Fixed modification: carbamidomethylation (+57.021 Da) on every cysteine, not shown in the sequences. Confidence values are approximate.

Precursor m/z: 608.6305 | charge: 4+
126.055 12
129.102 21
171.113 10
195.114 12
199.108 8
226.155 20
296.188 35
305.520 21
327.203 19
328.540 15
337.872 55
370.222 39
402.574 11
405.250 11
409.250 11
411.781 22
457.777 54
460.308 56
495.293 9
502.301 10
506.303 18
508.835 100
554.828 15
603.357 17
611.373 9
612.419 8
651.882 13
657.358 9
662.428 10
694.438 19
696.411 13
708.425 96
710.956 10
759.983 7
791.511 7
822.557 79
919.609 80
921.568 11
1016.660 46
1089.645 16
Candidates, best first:
1. TPKPAPKPPPPPPLPPPLLRPVK, confident
Molecular formula: C119H195N29O25
Monoisotopic mass: 2430.4879 Da
Mass error: +2.1 ppm
Matched intensity: 85%
From protein: Zinc finger and BTB domain-containing protein 12 (ZBTB12, Q9Y330)
Peak identities:
* 129.102 = y1-H2O
* 171.113 = a2
* 195.114 = internal PP
* 199.108 = b2
* 226.155 = internal PK
* 305.520 = b9 3+
* 327.203 = b3
* 337.872 = b10 3+
* 370.222 = b11 3+
* 402.574 = b12 3+
* 405.250 = internal PPPL
* 409.250 = b8 2+
* 411.781 = y7 2+
* 457.777 = b9 2+
* 460.308 = y8 2+
* 495.293 = b5
* 502.301 = internal PPPPL
* 506.303 = b10 2+
* 508.835 = y9 2+
* 554.828 = b11 2+
* 603.357 = b12 2+
* 612.419 = y5
* 651.882 = b13 2+
* 662.428 = y12 2+
* 708.425 = b14 2+
* 710.956 = y13 2+
* 822.557 = y7
* 919.609 = y8
* 1016.660 = y9

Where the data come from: Material from Homo sapiens was analysed. Proteolysis: trypsin. Fragmentation was done with HCD.